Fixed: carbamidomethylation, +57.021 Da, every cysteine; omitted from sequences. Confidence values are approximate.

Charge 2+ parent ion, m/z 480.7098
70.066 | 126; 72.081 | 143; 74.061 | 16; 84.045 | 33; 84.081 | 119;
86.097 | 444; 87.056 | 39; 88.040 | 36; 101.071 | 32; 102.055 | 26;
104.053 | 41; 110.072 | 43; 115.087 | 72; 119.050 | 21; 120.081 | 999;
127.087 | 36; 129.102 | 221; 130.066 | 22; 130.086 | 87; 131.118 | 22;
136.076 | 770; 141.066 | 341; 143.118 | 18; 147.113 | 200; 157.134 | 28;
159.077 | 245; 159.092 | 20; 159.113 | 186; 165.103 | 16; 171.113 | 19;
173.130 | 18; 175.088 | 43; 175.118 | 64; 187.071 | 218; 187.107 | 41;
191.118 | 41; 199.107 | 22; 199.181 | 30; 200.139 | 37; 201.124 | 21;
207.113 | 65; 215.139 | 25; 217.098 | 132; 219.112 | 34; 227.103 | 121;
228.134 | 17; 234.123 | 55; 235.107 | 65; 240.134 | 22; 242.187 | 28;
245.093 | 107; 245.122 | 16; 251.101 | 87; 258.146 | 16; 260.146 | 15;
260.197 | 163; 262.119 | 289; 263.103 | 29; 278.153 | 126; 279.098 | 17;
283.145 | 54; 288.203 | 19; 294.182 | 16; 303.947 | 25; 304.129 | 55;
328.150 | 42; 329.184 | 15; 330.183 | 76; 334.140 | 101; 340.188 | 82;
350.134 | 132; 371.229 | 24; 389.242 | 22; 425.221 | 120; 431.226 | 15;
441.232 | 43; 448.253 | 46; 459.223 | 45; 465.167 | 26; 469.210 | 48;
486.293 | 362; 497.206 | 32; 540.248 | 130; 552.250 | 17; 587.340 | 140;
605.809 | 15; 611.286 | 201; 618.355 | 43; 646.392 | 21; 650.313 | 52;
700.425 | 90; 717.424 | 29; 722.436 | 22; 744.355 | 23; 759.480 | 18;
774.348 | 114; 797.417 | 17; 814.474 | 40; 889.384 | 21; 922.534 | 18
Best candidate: ADYADFMK
Estimated probability: 0.99
Other possibilities: none close
Mods: none
Monoisotopic mass: 959.4059 Da
Explained intensity: 47%
Bond coverage: 7 of 7
Observed mass: 959.405 Da
Peak labels: 147.113 y1, 278.153 y2, 425.221 y3, 540.248 y4, 611.286 y5, 774.348 y6, 889.384 y7, 187.071 b2, 350.134 b3, 129.102 y1-H2O, 130.086 y1-NH3, 159.077 a2, 207.113 internal-YA-CO, 235.107 internal-YA, 251.101 internal-DY-CO, 263.103 internal-DF, 279.098 internal-DY, 334.140 internal-ADF, 497.206 internal-YADF, 84.081 imm(K-NH3), 88.040 imm(D), 104.053 imm(M), 120.081 imm(F), 136.076 imm(Y)
Apparently also in the isolation window: FNITPEIK/2 at m/z 481.27, with 260.197 y2, 262.119 b2, 389.242 y3, 486.293 y4, 587.340 y5, 700.425 y6

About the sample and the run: The sample derives from Mus musculus. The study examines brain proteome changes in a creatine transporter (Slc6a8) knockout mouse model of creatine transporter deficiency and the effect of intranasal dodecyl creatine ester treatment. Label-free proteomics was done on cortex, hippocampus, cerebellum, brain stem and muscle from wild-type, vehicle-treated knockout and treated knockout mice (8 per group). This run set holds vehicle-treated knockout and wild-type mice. Proteins were subjected to digestion with trypsin. The instrument was Q Exactive HF, and the fragmentation method was HCD.